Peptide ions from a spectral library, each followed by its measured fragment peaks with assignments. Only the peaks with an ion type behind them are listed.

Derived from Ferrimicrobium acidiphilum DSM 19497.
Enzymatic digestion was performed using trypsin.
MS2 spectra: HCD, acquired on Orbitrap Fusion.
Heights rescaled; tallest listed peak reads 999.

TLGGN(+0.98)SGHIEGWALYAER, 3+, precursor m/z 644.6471
187.143: I = 638 a2
215.138: I = 145 b2
375.200: I = 38 y3
538.258: I = 45 y4
651.345: I = 38 y5
672.840: I = 38 y11 2+
722.382: I = 64 y6
744.865: I = 137 y13 2+
802.378: I = 114 y14 2+
830.889: I = 97 y15 2+
850.392: I = 64 y16-H2O 2+
859.401: I = 999 y16 2+
908.465: I = 28 y7
915.947: I = 38 y17 2+
965.483: I = 116 y8
1094.524: I = 186 y9
1207.601: I = 89 y10
Conf.: secure, 99%